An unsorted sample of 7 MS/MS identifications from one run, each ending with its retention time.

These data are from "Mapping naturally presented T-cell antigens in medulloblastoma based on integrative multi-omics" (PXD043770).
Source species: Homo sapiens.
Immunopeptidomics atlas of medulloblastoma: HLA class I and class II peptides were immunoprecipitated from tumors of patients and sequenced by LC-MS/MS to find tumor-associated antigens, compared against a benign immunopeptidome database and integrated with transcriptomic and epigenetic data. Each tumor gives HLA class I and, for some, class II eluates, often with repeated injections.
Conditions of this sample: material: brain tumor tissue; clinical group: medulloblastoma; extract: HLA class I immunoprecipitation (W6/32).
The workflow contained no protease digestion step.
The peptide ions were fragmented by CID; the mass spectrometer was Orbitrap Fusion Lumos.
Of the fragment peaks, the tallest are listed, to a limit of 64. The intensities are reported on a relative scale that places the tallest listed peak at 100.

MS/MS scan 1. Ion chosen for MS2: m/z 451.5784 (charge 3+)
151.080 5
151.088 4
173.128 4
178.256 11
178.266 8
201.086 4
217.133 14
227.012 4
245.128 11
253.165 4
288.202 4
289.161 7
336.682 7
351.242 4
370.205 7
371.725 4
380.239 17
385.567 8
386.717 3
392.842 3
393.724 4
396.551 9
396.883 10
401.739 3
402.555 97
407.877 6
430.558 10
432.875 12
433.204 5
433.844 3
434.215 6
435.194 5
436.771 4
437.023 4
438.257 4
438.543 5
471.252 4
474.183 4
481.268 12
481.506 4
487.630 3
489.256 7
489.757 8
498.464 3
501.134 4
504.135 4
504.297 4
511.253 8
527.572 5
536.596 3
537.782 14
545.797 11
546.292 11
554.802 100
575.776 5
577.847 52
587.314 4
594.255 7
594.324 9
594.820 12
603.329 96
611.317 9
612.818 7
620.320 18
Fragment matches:
y_6 2+	380.239
y_8 2+ +SD	481.268
y_9 2+ +F	554.802
y_9 3+	370.205
y_10 2+ +P	603.329
y_10 3+	402.555
b_2 +FP	245.128
b_5 +FSD	594.255
b_10 2+	611.317
y_6-NH3 2+	371.725
y_9-H2O 2+	545.797
y_9-NH3 2+	546.292
y_10-H2O 2+	594.324
y_10-NH3 2+	594.820
a_2	217.133
Top hit: FPFSDKEKNKL
Certainty: very strong, 99%
Next best: n/a
RT (min): 36.1

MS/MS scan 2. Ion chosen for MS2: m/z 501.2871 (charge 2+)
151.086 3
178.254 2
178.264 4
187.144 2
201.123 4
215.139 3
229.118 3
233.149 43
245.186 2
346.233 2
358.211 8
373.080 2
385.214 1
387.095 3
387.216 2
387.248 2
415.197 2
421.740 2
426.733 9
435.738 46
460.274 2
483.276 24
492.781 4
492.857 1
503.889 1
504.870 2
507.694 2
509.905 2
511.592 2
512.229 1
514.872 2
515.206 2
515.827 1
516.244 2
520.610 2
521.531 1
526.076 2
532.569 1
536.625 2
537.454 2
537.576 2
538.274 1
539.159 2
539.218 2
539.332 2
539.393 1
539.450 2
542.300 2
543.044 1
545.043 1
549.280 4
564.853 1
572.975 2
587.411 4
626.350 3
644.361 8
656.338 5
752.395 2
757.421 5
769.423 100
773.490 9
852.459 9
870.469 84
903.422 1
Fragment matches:
y_2 +TL	233.149
y_3 +I	346.233
y_4 +N	460.274
y_6 +PS	644.361
b_3 +LPF	358.211
b_5 +PS	542.300
b_6 +N	656.338
b_7 +I	769.423
b_8 +T	870.469
y_2-H2O	215.139
y_6-H2O	626.350
b_7-NH3	752.395
b_8-H2O	852.459
Top hit: LPFPSNITL
Certainty: very strong, 99%
Next best: n/a
RT (min): 83.4

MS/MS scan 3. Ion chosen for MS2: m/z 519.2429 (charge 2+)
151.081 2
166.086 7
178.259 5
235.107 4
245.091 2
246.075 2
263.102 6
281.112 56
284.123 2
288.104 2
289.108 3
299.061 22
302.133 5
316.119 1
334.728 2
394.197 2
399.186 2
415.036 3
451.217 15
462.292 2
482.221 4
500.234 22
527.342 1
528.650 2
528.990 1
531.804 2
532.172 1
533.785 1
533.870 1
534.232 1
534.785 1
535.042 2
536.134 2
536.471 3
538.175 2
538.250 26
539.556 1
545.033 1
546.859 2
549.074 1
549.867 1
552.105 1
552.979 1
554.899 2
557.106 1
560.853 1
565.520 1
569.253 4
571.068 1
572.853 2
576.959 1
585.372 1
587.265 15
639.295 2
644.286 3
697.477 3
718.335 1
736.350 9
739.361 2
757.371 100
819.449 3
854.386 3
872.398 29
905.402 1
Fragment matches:
y_1 +F	166.086
y_2 +D	281.112
y_3 +L	394.197
y_4 +G	451.217
y_5 +S	538.250
y_6 +T	639.295
y_7 +P	736.350
b_3 +VSD	302.133
b_4 +P	399.186
b_5 +T	500.234
b_6 +S	587.265
b_7 +G	644.286
b_8 +L	757.371
b_9 +D	872.398
y_2-H2O	263.102
y_7-H2O	718.335
b_3-H2O	284.123
b_5-H2O	482.221
b_6-H2O	569.253
b_8-H2O	739.361
b_9-H2O	854.386
Top hit: VSDPTSGLDF
Certainty: very strong, 99%
Next best: n/a
RT (min): 64.0

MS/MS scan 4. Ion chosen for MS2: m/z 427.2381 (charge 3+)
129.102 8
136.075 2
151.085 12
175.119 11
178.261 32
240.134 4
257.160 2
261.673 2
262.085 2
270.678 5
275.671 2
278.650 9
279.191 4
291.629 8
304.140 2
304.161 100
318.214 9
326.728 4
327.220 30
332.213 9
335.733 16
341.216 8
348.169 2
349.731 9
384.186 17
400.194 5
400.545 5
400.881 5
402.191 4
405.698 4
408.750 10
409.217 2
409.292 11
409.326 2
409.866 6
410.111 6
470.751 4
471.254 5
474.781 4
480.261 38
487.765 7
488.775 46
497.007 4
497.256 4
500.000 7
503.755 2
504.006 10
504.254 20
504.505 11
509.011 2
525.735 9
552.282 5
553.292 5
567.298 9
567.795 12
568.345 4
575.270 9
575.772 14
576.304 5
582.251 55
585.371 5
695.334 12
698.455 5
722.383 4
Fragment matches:
y_1 +R	175.119
y_2 +E	304.161
y_4 +YD	582.251
y_4 2+	291.629
y_5 +L	695.334
y_5 2+	348.169
y_9 2+	576.304
b_2 +KQ	257.160
b_5 +KSI	585.371
b_6 +L	698.455
b_6 2+	349.731
b_8 2+ +YD	488.775
b_9 2+ +E	553.292
y_9-H2O 2+	567.298
y_9-NH3 2+	567.795
b_2-NH3	240.134
b_5-NH3	568.345
b_6-NH3 2+	341.216
b_8-NH3 2+	480.261
imm Y	136.075
Top hit: KQKSILYDER
Certainty: very strong, 99%
Next best: n/a
RT (min): 21.6

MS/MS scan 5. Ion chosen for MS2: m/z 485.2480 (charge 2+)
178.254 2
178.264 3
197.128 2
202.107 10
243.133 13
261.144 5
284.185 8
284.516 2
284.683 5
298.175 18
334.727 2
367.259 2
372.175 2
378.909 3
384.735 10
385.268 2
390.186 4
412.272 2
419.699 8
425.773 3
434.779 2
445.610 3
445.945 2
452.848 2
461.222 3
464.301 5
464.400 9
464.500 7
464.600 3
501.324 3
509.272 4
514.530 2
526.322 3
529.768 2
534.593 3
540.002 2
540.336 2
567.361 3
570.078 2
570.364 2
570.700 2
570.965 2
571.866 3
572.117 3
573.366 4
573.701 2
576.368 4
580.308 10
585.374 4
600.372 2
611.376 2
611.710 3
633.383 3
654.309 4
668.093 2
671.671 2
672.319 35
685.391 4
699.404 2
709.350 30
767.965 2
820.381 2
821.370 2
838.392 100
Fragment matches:
y_2 +EL	261.144
y_3 +E	390.186
y_4 +A	461.222
y_6 +PN	672.319
b_3 +SPI	298.175
b_5 +PN	509.272
b_6 +A	580.308
b_7 +E	709.350
b_8 +E	838.392
y_2-H2O	243.133
y_3-H2O	372.175
y_6-H2O	654.309
b_8-H2O	820.381
b_8-NH3	821.370
Top hit: SPIPNAEEL
Certainty: very strong, 99%
Next best: n/a
RT (min): 56.5

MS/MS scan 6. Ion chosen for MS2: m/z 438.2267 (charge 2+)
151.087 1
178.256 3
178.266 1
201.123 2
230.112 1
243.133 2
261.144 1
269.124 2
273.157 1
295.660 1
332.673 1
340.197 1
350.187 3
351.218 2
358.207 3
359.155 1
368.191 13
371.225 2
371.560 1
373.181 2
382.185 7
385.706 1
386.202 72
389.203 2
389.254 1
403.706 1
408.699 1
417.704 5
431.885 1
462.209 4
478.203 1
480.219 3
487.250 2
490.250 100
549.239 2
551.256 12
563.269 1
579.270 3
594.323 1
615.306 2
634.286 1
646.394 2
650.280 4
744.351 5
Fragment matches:
y_2 +EL	261.144
y_3 +Q	389.203
y_4 +T	490.250
b_3 +SAA	230.112
b_5 +GV	386.202
b_6 +T	487.250
b_7 +Q	615.306
b_8 +E	744.351
y_2-H2O	243.133
b_4-H2O	269.124
b_5-H2O	368.191
a_5	358.207
internal VT	201.123
internal TQE	359.155
Top hit: SAAGVTQEL
Certainty: very strong, 99%
Next best: n/a
RT (min): 41.7

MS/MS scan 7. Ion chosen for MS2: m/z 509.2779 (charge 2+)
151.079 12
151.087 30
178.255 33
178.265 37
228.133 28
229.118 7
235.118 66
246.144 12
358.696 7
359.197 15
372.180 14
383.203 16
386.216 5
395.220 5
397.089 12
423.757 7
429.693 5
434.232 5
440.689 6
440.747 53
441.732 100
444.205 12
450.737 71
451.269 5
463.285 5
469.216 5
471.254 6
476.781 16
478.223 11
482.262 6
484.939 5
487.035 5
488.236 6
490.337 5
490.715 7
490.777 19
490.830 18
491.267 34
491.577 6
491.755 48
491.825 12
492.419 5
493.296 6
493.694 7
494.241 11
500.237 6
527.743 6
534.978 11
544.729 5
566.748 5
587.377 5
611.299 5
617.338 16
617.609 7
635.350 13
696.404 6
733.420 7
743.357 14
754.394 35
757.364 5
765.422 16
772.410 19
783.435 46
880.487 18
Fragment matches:
y_2 +QV	246.144
y_3 +H	383.203
y_6 +TLV	696.404
y_7 +S	783.435
y_8 +P	880.487
y_8 2+	440.747
b_2 +HP	235.118
b_6	635.350
b_7 +H	772.410
b_8 2+ +Q	450.737
y_2-H2O	228.133
y_2-NH3	229.118
y_7-H2O	765.422
b_6-H2O	617.338
b_7-H2O	754.394
b_8-H2O 2+	441.732
internal TLVH	451.269
Top hit: HPSTLVHQV
Certainty: very strong, 99%
Next best: n/a
RT (min): 24.3